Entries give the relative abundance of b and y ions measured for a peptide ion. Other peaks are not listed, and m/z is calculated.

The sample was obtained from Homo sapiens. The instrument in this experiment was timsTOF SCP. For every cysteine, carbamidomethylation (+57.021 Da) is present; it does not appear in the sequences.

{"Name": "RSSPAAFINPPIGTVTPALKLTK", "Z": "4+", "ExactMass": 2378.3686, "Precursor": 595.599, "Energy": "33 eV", "peaks": [[248.160, 440, "y2"], [359.188, 738, "b7 2+"], [361.245, 642, "y3"], [385.760, 428, "y7 2+"], [436.284, 999, "y8 2+"], [472.751, 701, "b9 2+"], [489.340, 678, "y4"], [499.262, 761, "b5"], [570.299, 666, "b6"], [602.424, 595, "y5"], [621.395, 654, "y12 2+"], [673.461, 250, "y6"], [717.368, 820, "b7"], [718.448, 987, "y14 2+"], [770.513, 951, "y7"], [830.452, 678, "b8"], [871.561, 107, "y8"], [944.495, 107, "b9"], [1071.677, 107, "y10"]]}

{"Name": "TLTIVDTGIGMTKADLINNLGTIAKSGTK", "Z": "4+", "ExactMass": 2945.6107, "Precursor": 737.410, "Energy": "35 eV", "peaks": [[215.139, 786, "b2"], [316.187, 914, "b3"], [392.214, 468, "y4"], [403.243, 797, "y8 2+"], [429.271, 308, "b4"], [431.753, 893, "y9 2+"], [488.295, 531, "y10 2+"], [520.309, 436, "y5"], [528.339, 287, "b5"], [545.317, 96, "y11 2+"], [591.346, 733, "y6"], [602.338, 712, "y12 2+"], [643.366, 500, "b6"], [658.880, 542, "y13 2+"], [704.430, 404, "y7"], [744.414, 361, "b7"], [759.398, 765, "b15 2+"], [801.435, 648, "b8"], [805.478, 96, "y8"], [808.454, 839, "y16 2+"], [862.499, 829, "y9"], [872.482, 999, "b17 2+"], [914.519, 425, "b9"], [929.503, 361, "b18 2+"], [975.583, 627, "y10"], [1017.057, 117, "y20 2+"], [1073.599, 510, "y21 2+"], [1089.626, 414, "y11"], [1203.669, 786, "y12"], [1544.864, 330, "y15"]]}

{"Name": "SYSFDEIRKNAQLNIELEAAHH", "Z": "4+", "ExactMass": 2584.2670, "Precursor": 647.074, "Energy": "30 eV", "peaks": [[251.103, 250, "b2"], [293.136, 250, "y2"], [338.135, 442, "b3"], [339.172, 757, "y6 2+"], [364.173, 314, "y3"], [435.210, 999, "y4"], [564.253, 592, "y5"], [673.347, 136, "y12 2+"], [677.337, 285, "y6"], [720.349, 592, "b12 2+"], [806.379, 471, "y7"], [833.913, 414, "b14 2+"], [872.466, 392, "y15 2+"], [919.463, 314, "y8"], [954.976, 250, "b16 2+"], [1146.590, 250, "y10"]]}

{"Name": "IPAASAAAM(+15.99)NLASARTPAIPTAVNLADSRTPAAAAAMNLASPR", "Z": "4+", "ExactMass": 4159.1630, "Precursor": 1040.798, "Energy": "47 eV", "peaks": [[282.181, 209, "b3"], [511.287, 582, "b6"], [653.362, 406, "b8"], [792.917, 132, "y16 2+"], [897.980, 296, "b19 2+"], [1027.524, 999, "b11"]]}

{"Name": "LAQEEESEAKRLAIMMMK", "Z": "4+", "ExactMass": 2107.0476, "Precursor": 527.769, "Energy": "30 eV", "peaks": [[278.153, 375, "y2"], [313.187, 261, "b3"], [409.194, 195, "y3"], [540.234, 255, "y4"], [561.321, 310, "y9 2+"], [571.272, 217, "b5"], [596.840, 217, "y10 2+"], [636.315, 999, "b11 2+"], [653.318, 244, "y5"], [661.361, 461, "y11 2+"], [704.877, 293, "y12 2+"], [724.355, 244, "y6"], [769.399, 179, "y13 2+"], [833.920, 293, "y14 2+"], [898.441, 391, "y15 2+"]]}

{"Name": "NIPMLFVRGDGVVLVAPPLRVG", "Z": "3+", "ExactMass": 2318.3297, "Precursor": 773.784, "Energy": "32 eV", "peaks": [[319.703, 622, "y6 2+"], [325.187, 368, "b3"], [355.221, 438, "y7 2+"], [456.228, 346, "b4"], [541.346, 202, "y5"], [569.312, 267, "b5"], [638.398, 999, "y6"], [650.348, 320, "b12 2+"], [699.882, 228, "b13 2+"], [709.436, 416, "y7"], [756.424, 237, "b14 2+"], [805.958, 241, "b15 2+"], [808.504, 79, "y8"], [841.477, 223, "b16 2+"], [876.020, 39, "y17 2+"], [921.588, 136, "y9"], [932.562, 346, "y18 2+"], [971.549, 153, "b8"], [1020.656, 158, "y10"], [1046.609, 175, "y20 2+"]]}

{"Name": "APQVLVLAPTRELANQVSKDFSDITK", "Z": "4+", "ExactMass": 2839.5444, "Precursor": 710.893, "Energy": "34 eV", "peaks": [[297.156, 380, "b3"], [361.245, 679, "y3"], [396.224, 649, "b4"], [413.203, 200, "y7 2+"], [476.271, 589, "y4"], [477.251, 549, "y8 2+"], [509.308, 390, "b5"], [520.767, 480, "y9 2+"], [563.304, 999, "y5"], [570.301, 899, "y10 2+"], [608.377, 779, "b6"], [691.352, 679, "y12 2+"], [710.372, 320, "y6"], [792.498, 390, "b8"], [825.399, 310, "y7"], [953.494, 400, "y8"], [1025.034, 460, "y18 2+"], [1040.526, 989, "y9"], [1139.594, 200, "y10"]]}

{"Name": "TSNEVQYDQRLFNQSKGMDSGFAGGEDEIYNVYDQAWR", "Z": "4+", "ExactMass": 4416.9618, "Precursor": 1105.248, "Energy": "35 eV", "peaks": [[361.198, 999, "y2"], [432.173, 387, "b4"], [432.235, 404, "y3"], [526.251, 410, "y8 2+"], [531.241, 250, "b5"], [560.294, 387, "y4"], [607.783, 369, "y9 2+"], [659.299, 137, "b6"], [664.325, 399, "y10 2+"], [675.321, 387, "y5"], [822.363, 54, "b7"], [838.384, 642, "y6"], [937.453, 274, "y7"], [1051.496, 422, "y8"], [1214.559, 339, "y9"], [1327.643, 291, "y10"]]}

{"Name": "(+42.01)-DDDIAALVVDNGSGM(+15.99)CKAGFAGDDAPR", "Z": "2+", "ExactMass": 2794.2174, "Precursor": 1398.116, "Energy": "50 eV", "peaks": [[343.209, 639, "y3"], [388.099, 999, "b3"], [458.236, 783, "y4"], [501.183, 639, "b4"], [572.220, 577, "b5"], [573.263, 773, "y5"], [630.284, 546, "y6"], [643.257, 268, "b6"], [701.321, 93, "y7"], [756.341, 762, "b7"], [855.409, 433, "b8"], [905.411, 649, "y9"], [954.478, 659, "b9"], [976.448, 412, "y10"], [1069.505, 371, "b10"]]}

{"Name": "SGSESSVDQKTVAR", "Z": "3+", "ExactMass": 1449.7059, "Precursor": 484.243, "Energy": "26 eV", "peaks": [[446.272, 526, "y4"], [458.764, 579, "y8 2+"], [502.280, 999, "y9 2+"], [545.796, 824, "y10 2+"], [610.318, 605, "y11 2+"], [653.833, 605, "y12 2+"], [682.344, 710, "y13 2+"], [702.426, 648, "y6"], [916.521, 447, "y8"]]}

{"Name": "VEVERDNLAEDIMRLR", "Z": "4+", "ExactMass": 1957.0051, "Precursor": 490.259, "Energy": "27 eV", "peaks": [[229.118, 197, "b2"], [344.718, 903, "y5 2+"], [402.231, 999, "y6 2+"], [444.304, 287, "y3"], [466.753, 371, "y7 2+"], [502.271, 401, "y8 2+"], [558.813, 419, "y9 2+"], [575.345, 263, "y4"], [613.330, 257, "b5"], [615.835, 54, "y10 2+"], [673.348, 335, "y11 2+"], [842.400, 257, "b7"]]}

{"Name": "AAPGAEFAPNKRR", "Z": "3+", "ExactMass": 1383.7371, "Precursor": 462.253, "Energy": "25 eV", "peaks": [[297.156, 244, "b4"], [335.709, 248, "y5 2+"], [371.228, 422, "y6 2+"], [444.762, 260, "y7 2+"], [509.283, 272, "y8 2+"], [544.802, 475, "y9 2+"], [573.312, 999, "y10 2+"], [621.839, 296, "y11 2+"], [657.357, 394, "y12 2+"], [670.411, 187, "y5"], [741.448, 126, "y6"], [888.516, 49, "y7"], [926.437, 317, "b10"]]}